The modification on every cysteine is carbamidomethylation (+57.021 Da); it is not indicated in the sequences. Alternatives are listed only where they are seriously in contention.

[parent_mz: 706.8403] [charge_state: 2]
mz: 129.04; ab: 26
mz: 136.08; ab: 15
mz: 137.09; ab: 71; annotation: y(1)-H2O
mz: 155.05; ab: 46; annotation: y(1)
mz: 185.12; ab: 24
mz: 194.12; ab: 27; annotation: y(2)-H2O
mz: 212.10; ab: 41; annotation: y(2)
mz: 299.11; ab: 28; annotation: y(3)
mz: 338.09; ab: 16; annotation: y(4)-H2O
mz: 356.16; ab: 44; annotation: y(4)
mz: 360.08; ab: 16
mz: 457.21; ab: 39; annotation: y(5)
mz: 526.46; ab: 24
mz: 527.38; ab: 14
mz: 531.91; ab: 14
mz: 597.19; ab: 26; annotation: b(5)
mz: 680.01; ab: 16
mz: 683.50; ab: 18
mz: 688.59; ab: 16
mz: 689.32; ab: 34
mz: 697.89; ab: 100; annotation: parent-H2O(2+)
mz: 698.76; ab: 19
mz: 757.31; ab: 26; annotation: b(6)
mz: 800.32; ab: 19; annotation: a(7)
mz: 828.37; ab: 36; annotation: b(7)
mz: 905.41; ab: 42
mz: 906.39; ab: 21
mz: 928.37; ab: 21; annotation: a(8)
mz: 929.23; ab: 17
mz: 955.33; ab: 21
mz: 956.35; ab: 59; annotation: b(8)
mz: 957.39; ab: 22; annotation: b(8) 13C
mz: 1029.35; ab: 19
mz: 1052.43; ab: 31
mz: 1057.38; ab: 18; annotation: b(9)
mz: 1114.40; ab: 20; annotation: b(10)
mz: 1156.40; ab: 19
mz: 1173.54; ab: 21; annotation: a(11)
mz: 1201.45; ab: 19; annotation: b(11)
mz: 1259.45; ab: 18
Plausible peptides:
1. R(+10)DLMACAQTGSGK(+8): confident
Precursor mass error: -0.5 ppm; Explained intensity: 62%; Observed mass: 1411.666 Da; Residues the ladder does not order: R1-A5

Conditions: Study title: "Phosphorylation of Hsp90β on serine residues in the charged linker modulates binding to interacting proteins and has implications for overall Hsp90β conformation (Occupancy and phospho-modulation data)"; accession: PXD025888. Material from Homo sapiens was analysed. Which instrument? Orbitrap Fusion. MS2 resolution: low (0.5 m/z tolerance).